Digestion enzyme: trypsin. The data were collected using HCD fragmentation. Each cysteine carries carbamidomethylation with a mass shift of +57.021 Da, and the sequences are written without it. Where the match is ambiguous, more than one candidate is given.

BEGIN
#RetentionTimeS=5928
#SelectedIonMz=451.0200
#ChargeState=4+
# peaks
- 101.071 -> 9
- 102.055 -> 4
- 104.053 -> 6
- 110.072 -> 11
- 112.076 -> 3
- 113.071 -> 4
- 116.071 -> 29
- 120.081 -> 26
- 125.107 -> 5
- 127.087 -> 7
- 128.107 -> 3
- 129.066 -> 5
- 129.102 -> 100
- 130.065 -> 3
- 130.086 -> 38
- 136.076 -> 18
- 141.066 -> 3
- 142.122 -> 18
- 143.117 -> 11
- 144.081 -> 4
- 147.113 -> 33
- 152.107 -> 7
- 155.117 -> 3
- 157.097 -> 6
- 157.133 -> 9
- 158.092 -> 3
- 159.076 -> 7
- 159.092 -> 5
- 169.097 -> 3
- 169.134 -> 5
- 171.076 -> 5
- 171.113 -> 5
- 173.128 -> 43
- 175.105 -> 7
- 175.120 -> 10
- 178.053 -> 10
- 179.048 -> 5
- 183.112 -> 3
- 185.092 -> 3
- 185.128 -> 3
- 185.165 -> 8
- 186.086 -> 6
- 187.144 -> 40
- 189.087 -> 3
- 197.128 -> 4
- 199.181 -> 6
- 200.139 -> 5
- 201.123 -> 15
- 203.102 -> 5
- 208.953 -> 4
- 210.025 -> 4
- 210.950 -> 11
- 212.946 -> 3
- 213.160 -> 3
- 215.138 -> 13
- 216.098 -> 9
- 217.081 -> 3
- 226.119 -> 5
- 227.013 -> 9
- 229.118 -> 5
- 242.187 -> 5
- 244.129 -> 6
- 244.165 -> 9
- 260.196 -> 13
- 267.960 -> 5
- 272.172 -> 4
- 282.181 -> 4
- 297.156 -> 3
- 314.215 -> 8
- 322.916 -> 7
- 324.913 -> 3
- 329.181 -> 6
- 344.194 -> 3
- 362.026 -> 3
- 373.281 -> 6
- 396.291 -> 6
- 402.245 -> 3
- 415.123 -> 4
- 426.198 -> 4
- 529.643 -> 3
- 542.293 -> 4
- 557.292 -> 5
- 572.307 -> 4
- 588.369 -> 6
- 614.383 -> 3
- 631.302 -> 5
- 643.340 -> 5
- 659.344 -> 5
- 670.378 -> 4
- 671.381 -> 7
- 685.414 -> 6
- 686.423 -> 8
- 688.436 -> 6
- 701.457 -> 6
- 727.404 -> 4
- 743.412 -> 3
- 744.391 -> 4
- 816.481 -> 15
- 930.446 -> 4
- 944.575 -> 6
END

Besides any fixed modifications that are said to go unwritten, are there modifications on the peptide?
Modifications to report: none.

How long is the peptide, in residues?
16 amino acid residues.

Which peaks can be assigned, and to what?
101.071 is immonium Q | 129.102 is y1-H2O | 130.086 is y1-NH3 | 147.113 is y1 | 187.144 is y3++ | 197.128 is b2-H2O | 215.138 is b2 | 242.187 is y2-H2O | 260.196 is y2 | 329.181 is internal-LSQ | 373.281 is y3 | 529.643 is y14+++ | 588.369 is y5 | 701.457 is y6 | 744.391 is b7 | 816.481 is y7 | 944.575 is y8

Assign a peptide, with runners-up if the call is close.
LTTDKANIKDLSQILK - 90%

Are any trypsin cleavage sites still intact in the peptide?
The chain stayed uncut after K5 and K9, which makes 2.

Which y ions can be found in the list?
y1, y2, y3, y5, y6, y7, y8 and y14.

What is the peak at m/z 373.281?
The ion observed at m/z 373.281 is y3. It represents the last 3 residues (ILK), charge 1+.

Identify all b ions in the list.
b2 and b7.